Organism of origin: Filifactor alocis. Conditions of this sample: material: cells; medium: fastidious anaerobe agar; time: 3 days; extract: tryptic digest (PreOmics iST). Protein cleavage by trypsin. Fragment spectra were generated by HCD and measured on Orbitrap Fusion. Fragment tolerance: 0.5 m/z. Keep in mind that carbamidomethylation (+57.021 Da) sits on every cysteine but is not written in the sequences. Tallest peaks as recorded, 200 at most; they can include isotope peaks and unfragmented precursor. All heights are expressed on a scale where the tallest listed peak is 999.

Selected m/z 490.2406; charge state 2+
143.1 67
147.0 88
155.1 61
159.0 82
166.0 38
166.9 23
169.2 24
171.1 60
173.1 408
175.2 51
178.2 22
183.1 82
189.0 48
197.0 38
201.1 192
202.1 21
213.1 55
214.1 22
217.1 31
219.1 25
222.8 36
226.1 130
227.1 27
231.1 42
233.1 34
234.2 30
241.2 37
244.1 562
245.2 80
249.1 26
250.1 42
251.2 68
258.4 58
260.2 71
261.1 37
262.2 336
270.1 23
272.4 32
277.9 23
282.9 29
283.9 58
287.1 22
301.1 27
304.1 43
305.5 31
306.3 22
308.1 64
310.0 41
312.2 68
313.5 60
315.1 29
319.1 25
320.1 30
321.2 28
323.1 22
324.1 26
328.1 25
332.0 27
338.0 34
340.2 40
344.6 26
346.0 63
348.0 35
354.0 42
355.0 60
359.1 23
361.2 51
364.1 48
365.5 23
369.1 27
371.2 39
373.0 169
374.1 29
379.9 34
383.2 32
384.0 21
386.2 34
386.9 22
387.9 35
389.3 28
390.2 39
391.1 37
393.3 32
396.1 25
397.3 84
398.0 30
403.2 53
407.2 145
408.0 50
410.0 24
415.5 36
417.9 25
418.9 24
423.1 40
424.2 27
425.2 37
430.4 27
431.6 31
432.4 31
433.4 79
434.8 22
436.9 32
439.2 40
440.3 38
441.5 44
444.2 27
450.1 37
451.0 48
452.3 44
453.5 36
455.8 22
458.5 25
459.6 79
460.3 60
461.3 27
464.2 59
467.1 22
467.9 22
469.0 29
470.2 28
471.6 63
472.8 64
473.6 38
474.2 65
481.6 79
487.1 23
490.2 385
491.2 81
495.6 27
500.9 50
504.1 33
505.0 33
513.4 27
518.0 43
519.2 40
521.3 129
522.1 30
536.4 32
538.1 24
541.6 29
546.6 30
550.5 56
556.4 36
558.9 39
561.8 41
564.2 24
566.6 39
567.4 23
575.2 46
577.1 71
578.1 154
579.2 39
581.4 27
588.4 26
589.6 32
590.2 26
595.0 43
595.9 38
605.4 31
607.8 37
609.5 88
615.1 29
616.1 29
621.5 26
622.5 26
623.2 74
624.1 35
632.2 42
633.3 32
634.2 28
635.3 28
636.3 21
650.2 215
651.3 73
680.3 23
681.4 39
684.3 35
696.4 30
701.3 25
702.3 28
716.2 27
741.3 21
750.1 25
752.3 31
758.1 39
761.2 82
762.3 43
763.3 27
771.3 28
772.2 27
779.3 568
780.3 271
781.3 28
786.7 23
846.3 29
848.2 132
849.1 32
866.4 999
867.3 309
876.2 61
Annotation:
- 147.0: y1
- 244.1: y2
- 407.2: y3
- 521.3: y4
- 650.2: y5
- 779.3: y6
- 866.4: y7
- 201.1: b2
- 226.1: y2-H2O
- 183.1: b2-H2O
- 312.2: b3-H2O
- 173.1: a2
- 522.1: y4+i
- 651.3: y5+i
- 780.3: y6+i
- 867.3: y7+i
Proposed peptide: LSEENYPK - 0.99
Modifications: none
Formula: C43H66N10O16
Calculated mass: 978.4658 Da
Mass error: +0.8 ppm
Matched intensity: 35%
From protein: YycH protein (HMPREF0389_01211, D6GSX4)
Position in protein: 78-85
Organism: Filifactor alocis
Residues the ladder does not order: none